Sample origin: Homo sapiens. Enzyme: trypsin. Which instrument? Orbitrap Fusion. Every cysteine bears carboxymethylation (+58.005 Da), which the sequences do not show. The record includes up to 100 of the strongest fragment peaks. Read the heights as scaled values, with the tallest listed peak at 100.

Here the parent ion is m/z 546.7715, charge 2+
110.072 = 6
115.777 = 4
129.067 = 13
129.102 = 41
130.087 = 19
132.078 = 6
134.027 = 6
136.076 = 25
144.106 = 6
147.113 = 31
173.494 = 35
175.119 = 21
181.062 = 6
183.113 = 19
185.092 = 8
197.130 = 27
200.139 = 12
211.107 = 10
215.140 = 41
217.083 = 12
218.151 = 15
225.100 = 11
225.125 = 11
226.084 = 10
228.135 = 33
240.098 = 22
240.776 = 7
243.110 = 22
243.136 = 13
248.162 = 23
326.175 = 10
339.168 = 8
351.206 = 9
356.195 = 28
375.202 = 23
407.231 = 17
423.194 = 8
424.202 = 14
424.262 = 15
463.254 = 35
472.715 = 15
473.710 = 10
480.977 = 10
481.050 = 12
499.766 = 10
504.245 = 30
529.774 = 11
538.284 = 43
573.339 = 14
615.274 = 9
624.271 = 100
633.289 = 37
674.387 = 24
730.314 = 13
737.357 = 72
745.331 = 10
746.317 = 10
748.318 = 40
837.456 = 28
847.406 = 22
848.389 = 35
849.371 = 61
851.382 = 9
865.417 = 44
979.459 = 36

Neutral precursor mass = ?
A neutral mass of 1091.528 Da follows from (m/z − 1.00728) × 2.

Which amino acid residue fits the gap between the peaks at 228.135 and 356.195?
Between the peaks lies a gap of 128.060, matching glutamine (Q), for which the residue mass is 128.059.

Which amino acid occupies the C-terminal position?
The residue is lysine (K).

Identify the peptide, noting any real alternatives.
1. INQLCSQTK (prob. 99%)

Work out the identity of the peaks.
ion	m/z
y1	147.113
y2	248.162
y4	463.254
y5	624.271
y6	737.357
y7	865.417
y8	979.459
b2	228.135
b3	356.195
y1-H2O	129.102
y1-NH3	130.087
y7-H2O	847.406
y7-NH3	848.389
y7-H2O²⁺	424.202
b2-NH3	211.107
b3-NH3	339.168
a2	200.139
Apparently also in the isolation window: ELTDEEAER/2 at m/z 546.25, with y1 175.119, b2 243.136, y3 375.202, y4 504.245, y5 633.289, y6 748.318